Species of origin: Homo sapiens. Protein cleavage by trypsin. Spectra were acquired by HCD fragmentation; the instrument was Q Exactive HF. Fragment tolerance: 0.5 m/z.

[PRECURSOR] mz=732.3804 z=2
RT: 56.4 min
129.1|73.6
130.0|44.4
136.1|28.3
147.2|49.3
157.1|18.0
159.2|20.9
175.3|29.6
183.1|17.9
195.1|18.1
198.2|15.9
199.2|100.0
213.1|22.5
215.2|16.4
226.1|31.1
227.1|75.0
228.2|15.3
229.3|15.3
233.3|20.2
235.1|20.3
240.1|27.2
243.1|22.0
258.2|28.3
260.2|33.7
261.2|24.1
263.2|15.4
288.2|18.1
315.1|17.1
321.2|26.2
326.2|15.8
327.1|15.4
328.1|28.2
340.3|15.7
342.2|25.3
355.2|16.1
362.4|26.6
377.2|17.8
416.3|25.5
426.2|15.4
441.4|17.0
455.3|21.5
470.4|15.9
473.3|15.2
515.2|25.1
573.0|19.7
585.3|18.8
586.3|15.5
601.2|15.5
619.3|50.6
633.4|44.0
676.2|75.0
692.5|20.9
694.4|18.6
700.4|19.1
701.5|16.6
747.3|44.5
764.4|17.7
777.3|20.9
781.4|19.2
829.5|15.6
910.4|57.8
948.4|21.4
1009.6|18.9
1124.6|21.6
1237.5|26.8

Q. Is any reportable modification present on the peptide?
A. Yes, it has carbamidomethylation on C10.

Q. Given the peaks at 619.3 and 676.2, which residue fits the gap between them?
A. It works out to 56.9, which fits glycine (G) (residue mass 57.0).

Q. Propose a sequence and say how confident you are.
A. LLLDVYAGPC[Carbamidomethyl]SQK
Confidence: 99%

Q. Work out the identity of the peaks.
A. 199.2 = a2 | 227.1 = b2 | 676.2 = y6 | 129.1 = y1-H2O | 910.4 = y8 | 619.3 = y5 | 147.2 = y1 | 747.3 = y7 | 258.2 = y2-NH3 | 136.1 = imm(Y) | 1237.5 = y11 | 362.4 = y3 | 1124.6 = y10 | 455.3 = b4 | 1009.6 = y9 | 340.3 = b3 | 601.2 = y5-H2O

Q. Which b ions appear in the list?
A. b2, b3 and b4.

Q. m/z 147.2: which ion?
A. The peak at m/z 147.2 is y1: the last residue (K), charge 1+.

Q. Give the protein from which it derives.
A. Dipeptidyl peptidase 4 (DPP4, P27487), residues 542 to 554.

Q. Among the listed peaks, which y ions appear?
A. y1, y3, y5, y6, y7, y8, y9, y10 and y11.